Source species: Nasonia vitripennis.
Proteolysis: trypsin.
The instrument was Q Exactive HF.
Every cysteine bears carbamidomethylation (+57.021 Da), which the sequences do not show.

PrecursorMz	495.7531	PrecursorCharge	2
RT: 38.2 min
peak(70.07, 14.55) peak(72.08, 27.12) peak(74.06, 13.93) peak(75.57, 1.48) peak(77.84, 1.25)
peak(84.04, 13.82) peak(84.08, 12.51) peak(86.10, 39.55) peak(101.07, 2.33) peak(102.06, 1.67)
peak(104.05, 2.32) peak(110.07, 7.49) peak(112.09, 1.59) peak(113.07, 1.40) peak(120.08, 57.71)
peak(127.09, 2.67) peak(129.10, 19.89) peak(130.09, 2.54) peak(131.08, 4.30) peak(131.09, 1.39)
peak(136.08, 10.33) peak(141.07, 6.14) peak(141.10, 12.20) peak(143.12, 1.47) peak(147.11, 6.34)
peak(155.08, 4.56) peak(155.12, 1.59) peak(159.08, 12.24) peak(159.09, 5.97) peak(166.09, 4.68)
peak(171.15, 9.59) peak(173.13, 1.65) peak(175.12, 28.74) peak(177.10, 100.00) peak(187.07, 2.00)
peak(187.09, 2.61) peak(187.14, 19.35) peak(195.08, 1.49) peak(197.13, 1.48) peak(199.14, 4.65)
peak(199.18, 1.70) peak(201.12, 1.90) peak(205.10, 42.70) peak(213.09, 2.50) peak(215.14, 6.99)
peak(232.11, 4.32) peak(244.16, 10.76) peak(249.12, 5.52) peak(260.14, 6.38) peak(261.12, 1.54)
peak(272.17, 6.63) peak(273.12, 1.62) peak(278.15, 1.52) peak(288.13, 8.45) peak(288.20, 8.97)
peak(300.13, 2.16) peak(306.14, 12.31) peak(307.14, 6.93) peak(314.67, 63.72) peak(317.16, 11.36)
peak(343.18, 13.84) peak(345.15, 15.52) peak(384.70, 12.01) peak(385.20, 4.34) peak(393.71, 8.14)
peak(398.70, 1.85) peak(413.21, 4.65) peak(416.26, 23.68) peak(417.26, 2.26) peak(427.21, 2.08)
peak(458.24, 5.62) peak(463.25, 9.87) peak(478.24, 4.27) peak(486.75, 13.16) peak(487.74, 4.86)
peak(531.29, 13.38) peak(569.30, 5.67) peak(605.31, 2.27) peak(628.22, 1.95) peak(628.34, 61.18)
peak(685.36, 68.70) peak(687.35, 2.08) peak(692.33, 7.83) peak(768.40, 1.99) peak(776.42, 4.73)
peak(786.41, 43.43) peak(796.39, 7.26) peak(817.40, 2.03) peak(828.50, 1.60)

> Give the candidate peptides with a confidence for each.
{"GFTGPDQLR": 0.99}

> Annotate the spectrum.
175.12: y1
288.20: y2
416.26: y3
531.29: y4
628.34: y5
314.67: y5^2+
685.36: y6
343.18: y6^2+
786.41: y7
393.71: y7^2+
205.10: b2
306.14: b3
768.40: y7-H2O
384.70: y7-H2O^2+
385.20: y7-NH3^2+
458.24: y8-H2O^2+
187.09: b2-H2O
288.13: b3-H2O
345.15: b4-H2O
177.10: a2
486.75: precursor-H2O^2+
127.09: GP-CO internal
131.08: TG-CO internal
141.07: TG-H2O internal
155.08: GP internal
159.08: TG internal
213.09: PD internal
249.12: FT internal
70.07: imm(P)
74.06: imm(T)
84.04: imm(Q-NH3)
86.10: imm(L/I)
101.07: imm(Q)
112.09: imm(R-NH3)
120.08: imm(F)

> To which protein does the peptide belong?
Malate dehydrogenase (A0A7M7Q803), residues 82 to 90.

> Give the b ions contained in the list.
b2 and b3.

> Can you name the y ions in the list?
y1, y2, y3, y4, y5, y6 and y7.

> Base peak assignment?
The peak at m/z 177.10 comes from a2, that is, the first 2 residues (GF), charge 1+, minus CO.